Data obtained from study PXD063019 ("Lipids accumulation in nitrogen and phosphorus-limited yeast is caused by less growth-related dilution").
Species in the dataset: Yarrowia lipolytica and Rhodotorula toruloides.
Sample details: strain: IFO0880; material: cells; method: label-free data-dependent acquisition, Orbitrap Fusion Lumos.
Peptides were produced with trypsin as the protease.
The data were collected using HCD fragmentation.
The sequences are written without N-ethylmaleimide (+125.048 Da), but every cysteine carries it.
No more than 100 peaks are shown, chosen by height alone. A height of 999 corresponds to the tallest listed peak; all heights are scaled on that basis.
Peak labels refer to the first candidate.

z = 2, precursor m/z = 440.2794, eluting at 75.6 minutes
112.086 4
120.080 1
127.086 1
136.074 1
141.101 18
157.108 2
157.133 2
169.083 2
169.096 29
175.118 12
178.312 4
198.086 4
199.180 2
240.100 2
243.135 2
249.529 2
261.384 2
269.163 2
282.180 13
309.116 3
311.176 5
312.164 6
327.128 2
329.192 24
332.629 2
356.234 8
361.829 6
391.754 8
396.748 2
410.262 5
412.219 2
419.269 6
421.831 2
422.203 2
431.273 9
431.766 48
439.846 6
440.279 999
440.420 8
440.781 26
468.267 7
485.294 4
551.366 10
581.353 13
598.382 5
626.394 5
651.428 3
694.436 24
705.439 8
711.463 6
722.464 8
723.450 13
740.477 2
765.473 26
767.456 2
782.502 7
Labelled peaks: 175.118 [y1] | 329.192 [y3] | 485.294 [y4] | 598.382 [y5] | 711.463 [y6] | 356.234 [y6²⁺] | 782.502 [y7] | 391.754 [y7²⁺] | 169.096 [b2] | 282.180 [b3] | 551.366 [b5] | 705.439 [b7] | 157.108 [y1-H2O] | 312.164 [y3-NH3] | 468.267 [y4-NH3] | 581.353 [y5-NH3] | 694.436 [y6-NH3] | 765.473 [y7-NH3] | 141.101 [a2] | 431.273 [precursor-H2O²⁺] | 431.766 [precursor-NH3²⁺] | 440.279 [precursor²⁺] | 112.086 [imm. R-NH3] | 440.781 [precursor²⁺+i]
Likeliest peptide: PALLRPGR - leaning, 80%; alternatively PALIRPGR - doubtful, 20%
These differ only by I and L, which have the same mass.
Observed mass: 878.544 Da